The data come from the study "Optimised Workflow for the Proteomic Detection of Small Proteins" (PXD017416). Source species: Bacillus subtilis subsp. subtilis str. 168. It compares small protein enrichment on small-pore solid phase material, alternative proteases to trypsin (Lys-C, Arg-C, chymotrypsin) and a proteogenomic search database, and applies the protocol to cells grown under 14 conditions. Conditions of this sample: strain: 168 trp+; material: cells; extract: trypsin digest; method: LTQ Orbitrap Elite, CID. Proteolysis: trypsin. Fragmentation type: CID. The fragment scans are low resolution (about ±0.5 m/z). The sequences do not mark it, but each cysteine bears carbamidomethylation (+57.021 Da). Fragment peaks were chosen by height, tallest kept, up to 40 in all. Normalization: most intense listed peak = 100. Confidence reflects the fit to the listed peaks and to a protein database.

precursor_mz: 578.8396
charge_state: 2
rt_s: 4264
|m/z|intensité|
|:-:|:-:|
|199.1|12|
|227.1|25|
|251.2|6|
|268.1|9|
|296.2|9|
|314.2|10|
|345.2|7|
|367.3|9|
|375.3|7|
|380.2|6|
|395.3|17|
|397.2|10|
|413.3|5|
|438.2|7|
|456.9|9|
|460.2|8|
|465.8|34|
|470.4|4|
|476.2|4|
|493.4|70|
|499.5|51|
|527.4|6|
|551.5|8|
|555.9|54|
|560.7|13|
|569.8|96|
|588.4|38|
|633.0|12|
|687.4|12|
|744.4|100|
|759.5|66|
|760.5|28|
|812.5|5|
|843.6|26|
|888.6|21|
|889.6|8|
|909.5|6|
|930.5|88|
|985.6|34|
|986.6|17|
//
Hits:
#1 LLSVGVQDGIR (secure)
Chemical formula: C50H89N15O16
Calculated mass: 1155.6612 Da
Matched intensity: 54%
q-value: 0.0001
Organism: Bacillus subtilis
Neutral mass: 1155.665 Da
Stretches of unproven order: G9-R11
Peak annotations:
345.2 → y3 +GIR
460.2 → y4 +D
588.4 → y5 +Q
687.4 → y6 +V
744.4 → y7 +G
843.6 → y8 +V
930.5 → y9 +S
465.8 → y9++
227.1 → b2 +LL
314.2 → b3 +S
413.3 → b4 +V
470.4 → b5 +G
812.5 → b8 +VQD
456.9 → y9-H2O++
296.2 → b3-H2O
395.3 → b4-H2O
551.5 → b6-H2O
199.1 → a2
569.8 → p-H2O++